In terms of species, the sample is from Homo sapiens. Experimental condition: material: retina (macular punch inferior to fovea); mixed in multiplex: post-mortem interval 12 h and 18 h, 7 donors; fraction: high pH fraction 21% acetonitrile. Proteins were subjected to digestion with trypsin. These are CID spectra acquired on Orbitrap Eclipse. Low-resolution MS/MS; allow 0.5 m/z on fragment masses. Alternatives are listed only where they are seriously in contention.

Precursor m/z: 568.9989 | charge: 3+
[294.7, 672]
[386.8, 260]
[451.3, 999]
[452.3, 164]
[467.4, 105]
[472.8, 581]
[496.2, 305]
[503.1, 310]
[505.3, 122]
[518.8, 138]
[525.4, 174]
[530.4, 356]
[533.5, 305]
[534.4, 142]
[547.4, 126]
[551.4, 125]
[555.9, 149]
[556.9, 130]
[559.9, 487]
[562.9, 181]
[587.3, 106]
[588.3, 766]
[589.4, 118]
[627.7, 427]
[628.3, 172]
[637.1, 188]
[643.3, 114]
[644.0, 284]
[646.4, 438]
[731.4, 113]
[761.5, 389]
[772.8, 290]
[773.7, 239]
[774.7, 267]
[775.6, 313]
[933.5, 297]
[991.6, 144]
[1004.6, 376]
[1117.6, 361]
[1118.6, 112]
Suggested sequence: [+304.2071]-DIIN[+0.9840]GDAIHK[+304.2071], high, 99%
Calculated monoisotopic mass: 1703.9703 Da; Mass error: +2.7 ppm; Share of listed intensity explained: 66%; Bonds covered: 8 of 9; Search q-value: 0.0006; Source protein: Protein SCAI (SCAI, Q8N9R8); Location: 396-405; Organism: Homo sapiens; Observed mass: 1703.975 Da; Residues whose order the peaks leave open: G5-D6
Assigned peaks: 294.7 = y2²⁺, 386.8 = y4²⁺, 451.3 = y1, 452.3 = y1 isotope, 467.4 = b6²⁺, 472.8 = y6²⁺, 503.1 = b7²⁺, 505.3 = a2, 530.4 = y7²⁺, 533.5 = b2, 534.4 = b2 isotope, 587.3 = y8²⁺, 588.3 = y2, 589.4 = y2 isotope, 627.7 = b9²⁺, 643.3 = y9²⁺, 646.4 = b3, 761.5 = b4, 933.5 = b6, 1004.6 = b7, 1117.6 = b8, 1118.6 = b8 isotope